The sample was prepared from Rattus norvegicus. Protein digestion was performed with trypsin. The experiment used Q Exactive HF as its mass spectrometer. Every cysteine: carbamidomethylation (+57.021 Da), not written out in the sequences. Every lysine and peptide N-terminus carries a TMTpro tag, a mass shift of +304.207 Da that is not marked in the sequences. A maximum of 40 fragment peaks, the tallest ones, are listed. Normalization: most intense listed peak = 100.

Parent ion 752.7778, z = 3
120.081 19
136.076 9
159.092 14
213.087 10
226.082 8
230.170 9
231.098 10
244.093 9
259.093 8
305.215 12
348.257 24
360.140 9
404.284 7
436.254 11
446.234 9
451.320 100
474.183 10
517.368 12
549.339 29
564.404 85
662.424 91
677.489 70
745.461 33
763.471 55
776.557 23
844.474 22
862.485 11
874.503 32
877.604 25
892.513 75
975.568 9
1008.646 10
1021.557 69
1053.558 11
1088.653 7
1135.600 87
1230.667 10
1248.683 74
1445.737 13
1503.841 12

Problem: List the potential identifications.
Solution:
1. MLITEENLMTVIIK	99%

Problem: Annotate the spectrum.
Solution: y(1) at 451.320; b(3) at 662.424; b(7) at 1135.600; y(2) at 564.404; b(5) at 892.513; b(8) at 1248.683; y(3) at 677.489; b(6) at 1021.557; b(4) at 763.471; b(4)-H2O at 745.461; b(5)-H2O at 874.503; b(2) at 549.339; y(5) at 877.604; y(4) at 776.557; tag ion at 305.215; b(1) at 436.254; y(6) at 1008.646; TEEN internal at 474.183; TE internal at 231.098; TE-H2O internal at 213.087; b(8)-H2O at 1230.667; EN internal at 244.093; TEE internal at 360.140; EE internal at 259.093; EN-H2O internal at 226.082